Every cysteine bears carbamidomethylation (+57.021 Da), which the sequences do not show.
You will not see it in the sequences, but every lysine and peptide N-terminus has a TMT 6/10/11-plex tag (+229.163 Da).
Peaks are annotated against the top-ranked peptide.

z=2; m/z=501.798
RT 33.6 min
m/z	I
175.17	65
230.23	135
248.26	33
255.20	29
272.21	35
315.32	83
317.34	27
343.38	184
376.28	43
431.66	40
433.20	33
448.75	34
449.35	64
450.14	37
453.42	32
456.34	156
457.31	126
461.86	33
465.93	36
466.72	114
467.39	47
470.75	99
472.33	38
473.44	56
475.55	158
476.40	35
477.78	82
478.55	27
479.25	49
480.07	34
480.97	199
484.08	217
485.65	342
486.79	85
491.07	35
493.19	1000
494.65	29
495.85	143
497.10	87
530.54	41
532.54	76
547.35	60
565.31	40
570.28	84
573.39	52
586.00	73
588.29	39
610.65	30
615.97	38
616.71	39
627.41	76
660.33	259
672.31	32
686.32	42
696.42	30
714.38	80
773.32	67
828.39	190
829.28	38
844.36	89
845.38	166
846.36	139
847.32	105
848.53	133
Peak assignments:
175.17	y1 +R
376.28	y3 +SN
433.20	y4 +G
660.33	y6 +LN
456.34	b2 +IL
570.28	b3 +N
627.41	b4 +G
714.38	b5 +S
828.39	b6 +N
696.42	b5-H2O
315.32	a1
493.19	prec-H2O++
829.28	b6 iso1
Match: ILNGSNR (prob. 99%)
Calculated monoisotopic mass: 1001.5821 Da
Explained intensity: 35%
Bonds covered: 6 of 6
Organism: Mus musculus

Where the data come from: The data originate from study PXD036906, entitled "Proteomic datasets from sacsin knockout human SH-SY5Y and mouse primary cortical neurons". Biological source: Mus musculus. Digestion: trypsin. Tandem mass spectra were obtained by CID. Low-resolution MS/MS; allow 0.5 m/z on fragment masses.